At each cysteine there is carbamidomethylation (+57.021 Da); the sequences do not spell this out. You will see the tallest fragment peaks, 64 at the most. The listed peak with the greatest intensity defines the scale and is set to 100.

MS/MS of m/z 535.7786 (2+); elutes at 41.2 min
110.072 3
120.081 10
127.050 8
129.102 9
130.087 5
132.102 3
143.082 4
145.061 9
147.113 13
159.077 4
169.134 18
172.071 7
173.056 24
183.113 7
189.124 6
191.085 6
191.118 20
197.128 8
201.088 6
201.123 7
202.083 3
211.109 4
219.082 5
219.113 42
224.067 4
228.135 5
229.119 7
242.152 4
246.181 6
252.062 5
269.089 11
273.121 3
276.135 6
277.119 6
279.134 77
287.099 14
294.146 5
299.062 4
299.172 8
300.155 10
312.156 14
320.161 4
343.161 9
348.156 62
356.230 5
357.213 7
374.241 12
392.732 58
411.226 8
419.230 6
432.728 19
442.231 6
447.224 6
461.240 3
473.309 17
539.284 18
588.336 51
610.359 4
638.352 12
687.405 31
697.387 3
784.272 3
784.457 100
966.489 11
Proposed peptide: DGNPVDVQVK
Chance of being right: 0.99
Alternatives: -
Chemical formula: C45H75N13O17
Monoisotopic mass: 1069.5404 Da
Cleavages seen: 8 of 9
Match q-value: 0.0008
Protein match: Filamin-A isoform X1 (flna, A0A8M3AYA1)
Protein positions: 719-728
Order not fixed by the main ion series: D1-G2
Fragment ions:
y1	147.113
y2	246.181
y3	374.241
y4	473.309
y5	588.336
y6	687.405
y7	784.457
y7^2	392.732
b2	173.056
b3	287.099
y1-18	129.102
y1-17	130.087
y3-18	356.230
y3-17	357.213
b3-18	269.089
a2	145.061
internal PV-28	169.134
internal GN	172.071
internal PV	197.128
internal VQ	228.135
internal PVD	312.156
internal DVQ	343.161
internal PVDV	411.226
internal VDVQ	442.231
internal PVDVQ	539.284
internal PVDVQV	638.352

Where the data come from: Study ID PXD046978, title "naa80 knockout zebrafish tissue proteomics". The origin of the sample is Danio rerio. Sample conditions: material: gut; genotype: wild type. The enzyme used for digestion was trypsin. The fragmentation method was HCD, and the measurements were made on Orbitrap Exploris 480.